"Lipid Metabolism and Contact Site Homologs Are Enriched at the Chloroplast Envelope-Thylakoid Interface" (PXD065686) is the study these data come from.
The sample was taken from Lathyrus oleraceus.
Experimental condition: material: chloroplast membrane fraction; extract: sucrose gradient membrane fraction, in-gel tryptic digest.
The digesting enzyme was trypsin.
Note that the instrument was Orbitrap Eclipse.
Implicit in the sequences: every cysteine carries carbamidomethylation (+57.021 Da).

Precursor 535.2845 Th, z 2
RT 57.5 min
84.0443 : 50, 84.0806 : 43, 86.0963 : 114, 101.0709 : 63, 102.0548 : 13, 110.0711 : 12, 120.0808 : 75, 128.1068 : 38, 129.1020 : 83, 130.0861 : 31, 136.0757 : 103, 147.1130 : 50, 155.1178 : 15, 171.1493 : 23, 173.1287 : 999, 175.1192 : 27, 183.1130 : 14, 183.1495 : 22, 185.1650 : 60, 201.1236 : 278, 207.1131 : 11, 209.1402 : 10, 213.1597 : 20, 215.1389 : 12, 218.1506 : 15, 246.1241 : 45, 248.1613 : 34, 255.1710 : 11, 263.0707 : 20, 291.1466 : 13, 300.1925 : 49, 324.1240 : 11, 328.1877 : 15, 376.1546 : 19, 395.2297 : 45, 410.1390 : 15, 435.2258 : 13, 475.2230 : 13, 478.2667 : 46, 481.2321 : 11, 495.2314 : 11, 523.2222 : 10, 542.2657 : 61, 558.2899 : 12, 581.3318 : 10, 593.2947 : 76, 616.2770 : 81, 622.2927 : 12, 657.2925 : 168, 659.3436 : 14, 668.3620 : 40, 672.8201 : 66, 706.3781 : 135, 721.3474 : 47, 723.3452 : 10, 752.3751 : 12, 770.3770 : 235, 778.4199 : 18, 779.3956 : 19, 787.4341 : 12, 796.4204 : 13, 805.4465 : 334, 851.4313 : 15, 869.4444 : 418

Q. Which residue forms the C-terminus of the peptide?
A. It is lysine (K).

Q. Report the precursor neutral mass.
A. Subtract 1.00728 from the m/z and multiply the result by 2: 1068.554 Da.

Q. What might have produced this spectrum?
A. TVVLDM[Oxidation]FTK - secure

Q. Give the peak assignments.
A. 84.0806 is K-NH3 immonium, 86.0963 is L/I immonium, 120.0808 is F immonium, 129.1020 is y1-H2O, 130.0861 is y1-NH3, 147.1130 is y1, 173.1287 is a2, 183.1130 is b2-H2O, 185.1650 is internal VL-CO, 201.1236 is b2, 213.1597 is internal VL, 248.1613 is y2, 263.0707 is internal DM[Oxidation], 300.1925 is b3, 328.1877 is internal VLD, 376.1546 is internal LDM[Oxidation], 395.2297 is y3, 410.1390 is internal DM[Oxidation]F, 435.2258 is y7++, 475.2230 is internal VLDM[Oxidation], 478.2667 is y4-CH4SO, 523.2222 is internal LDM[Oxidation]F, 542.2657 is y4, 593.2947 is y5-CH4SO, 657.2925 is y5, 706.3781 is y6-CH4SO, 770.3770 is y6, 805.4465 is y7-CH4SO, 851.4313 is y7-H2O, 869.4444 is y7

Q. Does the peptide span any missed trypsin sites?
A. It has none.